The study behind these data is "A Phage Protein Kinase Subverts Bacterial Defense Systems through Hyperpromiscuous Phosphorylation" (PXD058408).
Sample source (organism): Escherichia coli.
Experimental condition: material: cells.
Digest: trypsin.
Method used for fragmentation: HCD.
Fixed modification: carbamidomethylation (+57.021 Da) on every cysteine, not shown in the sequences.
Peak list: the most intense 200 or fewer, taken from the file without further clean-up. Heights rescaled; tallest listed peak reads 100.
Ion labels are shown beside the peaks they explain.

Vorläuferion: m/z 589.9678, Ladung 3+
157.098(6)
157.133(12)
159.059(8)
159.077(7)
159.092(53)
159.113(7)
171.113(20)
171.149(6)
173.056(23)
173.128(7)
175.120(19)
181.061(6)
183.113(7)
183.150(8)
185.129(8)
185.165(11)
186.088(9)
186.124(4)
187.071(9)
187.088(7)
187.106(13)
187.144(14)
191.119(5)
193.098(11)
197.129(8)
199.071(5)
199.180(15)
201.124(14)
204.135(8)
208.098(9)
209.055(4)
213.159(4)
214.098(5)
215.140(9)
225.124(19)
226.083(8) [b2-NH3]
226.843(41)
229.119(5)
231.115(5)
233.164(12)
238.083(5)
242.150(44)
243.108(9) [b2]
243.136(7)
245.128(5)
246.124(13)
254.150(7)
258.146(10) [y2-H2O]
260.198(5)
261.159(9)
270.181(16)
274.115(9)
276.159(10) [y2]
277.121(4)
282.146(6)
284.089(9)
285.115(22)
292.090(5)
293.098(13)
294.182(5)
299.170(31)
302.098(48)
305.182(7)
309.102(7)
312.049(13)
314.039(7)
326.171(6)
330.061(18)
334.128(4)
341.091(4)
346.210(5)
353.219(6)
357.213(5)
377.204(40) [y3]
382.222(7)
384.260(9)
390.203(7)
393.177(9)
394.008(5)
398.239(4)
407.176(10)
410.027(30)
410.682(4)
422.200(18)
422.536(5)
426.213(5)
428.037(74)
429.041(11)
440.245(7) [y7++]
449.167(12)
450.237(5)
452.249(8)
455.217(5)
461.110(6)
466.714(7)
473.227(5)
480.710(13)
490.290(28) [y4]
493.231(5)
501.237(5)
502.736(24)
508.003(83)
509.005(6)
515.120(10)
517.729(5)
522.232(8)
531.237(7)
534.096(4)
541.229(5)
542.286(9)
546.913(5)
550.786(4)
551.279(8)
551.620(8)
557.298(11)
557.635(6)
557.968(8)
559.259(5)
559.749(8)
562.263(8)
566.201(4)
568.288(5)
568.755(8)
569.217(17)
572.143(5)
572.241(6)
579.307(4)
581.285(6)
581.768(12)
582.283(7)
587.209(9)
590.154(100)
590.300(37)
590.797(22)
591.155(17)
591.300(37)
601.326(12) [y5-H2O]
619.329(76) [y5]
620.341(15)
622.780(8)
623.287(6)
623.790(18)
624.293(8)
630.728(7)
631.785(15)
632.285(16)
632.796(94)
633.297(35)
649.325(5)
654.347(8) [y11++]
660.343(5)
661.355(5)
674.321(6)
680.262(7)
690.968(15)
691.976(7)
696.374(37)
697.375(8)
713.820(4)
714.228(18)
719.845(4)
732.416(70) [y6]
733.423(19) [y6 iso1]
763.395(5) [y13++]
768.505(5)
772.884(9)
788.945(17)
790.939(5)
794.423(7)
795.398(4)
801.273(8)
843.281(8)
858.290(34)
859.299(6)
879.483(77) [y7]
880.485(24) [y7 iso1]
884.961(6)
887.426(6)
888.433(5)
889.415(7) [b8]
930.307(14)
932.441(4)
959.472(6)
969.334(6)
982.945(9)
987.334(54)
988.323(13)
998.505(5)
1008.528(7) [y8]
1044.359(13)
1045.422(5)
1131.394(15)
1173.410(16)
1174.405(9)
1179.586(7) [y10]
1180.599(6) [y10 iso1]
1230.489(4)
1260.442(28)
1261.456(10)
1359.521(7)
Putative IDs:
1. NQAFKNGEFIEITEK: very high
Mods: none | Elemental formula: C79H122N20O26 | Monoisotopic mass: 1766.8839 Da | Explained intensity: 16% | Cleavages seen: 10 of 14 | Protein's organism: Escherichia coli | Observed mass: 1766.882 Da | Residues whose order the peaks leave open: N1-Q2, A3-F4, N6-G7, E14-K15